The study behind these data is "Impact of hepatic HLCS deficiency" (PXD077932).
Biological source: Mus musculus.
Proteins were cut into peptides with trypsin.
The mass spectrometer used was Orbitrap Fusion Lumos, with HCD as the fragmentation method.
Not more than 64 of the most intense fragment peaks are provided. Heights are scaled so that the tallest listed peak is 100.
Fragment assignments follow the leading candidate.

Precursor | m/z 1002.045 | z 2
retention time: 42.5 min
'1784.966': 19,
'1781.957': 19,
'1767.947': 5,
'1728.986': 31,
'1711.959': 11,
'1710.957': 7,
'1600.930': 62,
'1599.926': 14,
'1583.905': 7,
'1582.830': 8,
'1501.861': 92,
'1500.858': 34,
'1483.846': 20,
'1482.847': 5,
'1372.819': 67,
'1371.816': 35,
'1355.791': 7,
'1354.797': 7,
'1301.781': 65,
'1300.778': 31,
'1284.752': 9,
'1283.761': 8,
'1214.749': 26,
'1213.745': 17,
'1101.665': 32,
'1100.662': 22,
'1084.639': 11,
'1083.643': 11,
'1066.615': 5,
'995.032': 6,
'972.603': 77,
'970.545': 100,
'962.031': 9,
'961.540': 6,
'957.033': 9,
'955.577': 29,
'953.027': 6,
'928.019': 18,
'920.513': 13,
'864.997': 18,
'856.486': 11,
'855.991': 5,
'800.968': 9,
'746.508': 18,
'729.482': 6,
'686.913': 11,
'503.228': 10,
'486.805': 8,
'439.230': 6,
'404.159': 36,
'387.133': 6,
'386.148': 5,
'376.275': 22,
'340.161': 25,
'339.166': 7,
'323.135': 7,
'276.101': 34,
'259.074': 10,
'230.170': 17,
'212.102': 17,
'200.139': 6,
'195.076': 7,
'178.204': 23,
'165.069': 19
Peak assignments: [(212.102, "b2-CH4SO"), (230.170, "whole tag"), (259.074, "b2-NH3"), (276.101, "b2"), (340.161, "b3-CH4SO"), (376.275, "y1"), (386.148, "b3-H2O"), (387.133, "b3-NH3"), (404.159, "b3"), (439.230, "b4-CH4SO"), (503.228, "b4"), (729.482, "y4-NH3"), (746.508, "y4"), (955.577, "y6-NH3"), (972.603, "y6"), (1083.643, "y7-NH3"), (1084.639, "y7-NH3 M+1"), (1100.662, "y7"), (1213.745, "y8"), (1283.761, "y9-NH3"), (1300.778, "y9"), (1354.797, "y10-NH3"), (1355.791, "y10-NH3 M+1"), (1371.816, "y10"), (1482.847, "y11-H2O"), (1500.858, "y11"), (1599.926, "y12"), (1710.957, "y13-NH3"), (1711.959, "y13-NH3 M+1")]
Interpretation: M[+15.9949]QQVEASLQPETLRK[+229.1629] (prob. 0.99)
Elemental formula: C82[13C]4H148N23[15N]O28S; Intensity explained: 41%; Bonds covered: 10 of 14; Observed mass: 2002.075 Da; Residues the ladder does not order: M1-Q2, P10-E11, T12-R14